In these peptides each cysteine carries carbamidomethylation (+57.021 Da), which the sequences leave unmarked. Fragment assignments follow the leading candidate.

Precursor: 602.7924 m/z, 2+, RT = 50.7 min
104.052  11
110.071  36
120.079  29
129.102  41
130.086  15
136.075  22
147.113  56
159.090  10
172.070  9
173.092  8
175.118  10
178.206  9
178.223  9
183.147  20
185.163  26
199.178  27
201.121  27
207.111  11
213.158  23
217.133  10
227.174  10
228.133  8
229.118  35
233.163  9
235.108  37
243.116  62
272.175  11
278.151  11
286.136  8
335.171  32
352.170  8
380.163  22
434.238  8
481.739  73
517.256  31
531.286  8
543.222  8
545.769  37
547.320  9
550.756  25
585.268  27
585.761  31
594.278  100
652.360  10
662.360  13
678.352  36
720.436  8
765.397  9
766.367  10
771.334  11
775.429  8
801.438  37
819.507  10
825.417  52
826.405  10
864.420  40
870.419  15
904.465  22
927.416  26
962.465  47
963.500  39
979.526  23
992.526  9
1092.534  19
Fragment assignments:
147.113  y1
278.151  y2
335.171  y3
434.238  y4
547.320  y5
662.360  y6
825.417  y7
962.465  y8
481.739  y8++
517.256  y9++
545.769  y10++
172.070  b2
380.163  b4
543.222  b5
771.334  b7
870.419  b8
927.416  b9
129.102  y1-H2O
130.086  y1-NH3
352.170  a4
594.278  precursor-NH3++
185.163  int(IV-CO)
201.121  int(DI-CO)
213.158  int(IV)
229.118  int(DI)
104.052  immonium M
110.071  immonium H
136.075  immonium Y
Proposed peptide: NGAHYDIVGMK, probability 99%
Mods: none; Calculated mass: 1203.5706 Da; Mass error: -0.3 ppm; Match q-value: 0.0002; Measured neutral mass: 1203.570 Da; Stretches of unproven order: none

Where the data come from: Experimental condition: run type: standard; material: synthetic tryptic peptide pool. The peptide ions were fragmented by HCD; the mass spectrometer was Orbitrap Fusion ETD. The sample consists of synthetic peptides.